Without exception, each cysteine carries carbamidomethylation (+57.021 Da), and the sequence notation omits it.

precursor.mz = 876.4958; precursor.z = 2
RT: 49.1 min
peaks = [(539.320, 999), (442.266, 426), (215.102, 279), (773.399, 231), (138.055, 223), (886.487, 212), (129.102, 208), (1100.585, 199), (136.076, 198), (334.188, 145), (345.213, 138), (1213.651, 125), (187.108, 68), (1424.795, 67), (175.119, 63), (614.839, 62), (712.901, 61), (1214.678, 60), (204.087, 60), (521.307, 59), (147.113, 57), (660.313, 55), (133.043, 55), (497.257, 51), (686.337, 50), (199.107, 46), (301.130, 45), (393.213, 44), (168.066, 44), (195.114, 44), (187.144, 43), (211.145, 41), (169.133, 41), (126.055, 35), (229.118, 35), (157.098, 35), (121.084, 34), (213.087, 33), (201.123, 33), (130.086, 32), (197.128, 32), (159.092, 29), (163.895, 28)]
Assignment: DVIPVHYYLIPPPTK
Posterior probability: 0.99
Source protein: Tripeptidyl-peptidase 2 (Tpp2, Q64514)
Taxon: Mus musculus
Assigned peaks: 129.102 y1-H2O, 130.086 y1-NH3, 136.076 immonium Y, 147.113 y1, 169.133 internal PV-CO, 187.108 a2, 195.114 internal PP, 197.128 internal PV, 199.107 internal PT, 211.145 internal IP, 215.102 b2, 301.130 internal HY, 334.188 internal PVH, 345.213 y3, 393.213 internal PPPT, 442.266 y4, 521.307 y5-H2O, 539.320 y5, 614.839 y10²⁺, 660.313 internal PVHYY, 712.901 y12²⁺, 773.399 internal PVHYYL, 1100.585 b9, 1213.651 b10, 1424.795 y12

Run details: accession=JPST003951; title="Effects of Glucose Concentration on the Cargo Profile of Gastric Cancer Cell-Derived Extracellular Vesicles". The biological source of the sample is Mus musculus. Recorded for this sample: strain: GAN-KP gastric cancer cells; material: extracellular vesicles from conditioned medium. Proteolytic enzyme: trypsin. Spectra were acquired on Q Exactive.